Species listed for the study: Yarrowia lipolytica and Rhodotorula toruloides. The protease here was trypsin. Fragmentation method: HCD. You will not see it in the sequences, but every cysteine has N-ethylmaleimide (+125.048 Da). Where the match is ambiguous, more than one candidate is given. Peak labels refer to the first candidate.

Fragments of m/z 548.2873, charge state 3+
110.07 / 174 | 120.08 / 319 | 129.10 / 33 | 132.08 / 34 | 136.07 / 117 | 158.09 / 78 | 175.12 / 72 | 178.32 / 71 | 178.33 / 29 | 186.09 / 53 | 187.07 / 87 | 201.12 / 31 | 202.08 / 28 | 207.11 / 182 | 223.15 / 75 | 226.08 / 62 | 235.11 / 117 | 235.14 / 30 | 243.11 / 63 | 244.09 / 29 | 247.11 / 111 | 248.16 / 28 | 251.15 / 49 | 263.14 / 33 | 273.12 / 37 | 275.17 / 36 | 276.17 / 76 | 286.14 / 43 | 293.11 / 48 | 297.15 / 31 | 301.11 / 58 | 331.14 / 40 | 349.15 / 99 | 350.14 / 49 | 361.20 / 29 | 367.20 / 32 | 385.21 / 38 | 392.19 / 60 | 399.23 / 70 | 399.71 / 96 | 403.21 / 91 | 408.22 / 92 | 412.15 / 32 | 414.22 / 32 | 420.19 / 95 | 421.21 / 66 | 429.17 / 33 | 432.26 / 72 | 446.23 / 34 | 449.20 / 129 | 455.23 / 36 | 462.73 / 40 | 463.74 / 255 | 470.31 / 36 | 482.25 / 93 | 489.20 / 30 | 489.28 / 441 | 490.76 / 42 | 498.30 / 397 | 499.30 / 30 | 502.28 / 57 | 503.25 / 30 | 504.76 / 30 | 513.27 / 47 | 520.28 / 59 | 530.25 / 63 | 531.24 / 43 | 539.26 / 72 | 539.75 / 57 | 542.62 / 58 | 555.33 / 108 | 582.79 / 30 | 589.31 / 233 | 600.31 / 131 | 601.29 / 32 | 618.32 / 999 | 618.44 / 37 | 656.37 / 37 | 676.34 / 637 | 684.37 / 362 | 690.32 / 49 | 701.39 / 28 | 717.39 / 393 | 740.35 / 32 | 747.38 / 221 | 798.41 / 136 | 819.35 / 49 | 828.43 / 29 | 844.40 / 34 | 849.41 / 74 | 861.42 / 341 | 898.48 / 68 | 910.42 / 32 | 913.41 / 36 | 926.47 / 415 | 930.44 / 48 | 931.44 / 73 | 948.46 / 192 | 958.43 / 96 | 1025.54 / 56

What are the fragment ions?
175.12 -> y1+, 276.17 -> y2+, 432.26 -> y4+, 489.28 -> y5+, 618.32 -> y6+, 717.39 -> y7+, 399.23 -> b3+, 498.30 -> b4+, 555.33 -> b5+, 684.37 -> b6+, 798.41 -> b7+, 399.71 -> b7++, 926.47 -> b8+, 463.74 -> b8++, 1025.54 -> b9+, 513.27 -> b9++, 158.09 -> y1-NH3+, 600.31 -> y6-H2O+, 601.29 -> y6-NH3+, 414.22 -> y8-H2O++, 455.23 -> b8-NH3++, 504.76 -> b9-NH3++, 470.31 -> a4+, 656.37 -> a6+, 898.48 -> a8+, 187.07 -> int. GE, 201.12 -> int. VT, 226.08 -> int. EN-H2O, 243.11 -> int. NQ, 244.09 -> int. EN, 286.14 -> int. VGE, 301.11 -> int. GEN

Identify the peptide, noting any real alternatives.
1. RELVGENQVEGGVTR 99%

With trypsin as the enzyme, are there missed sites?
The enzyme failed to cut after R1, giving a count of 1.

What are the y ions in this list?
y1, y2, y4, y5, y6 and y7.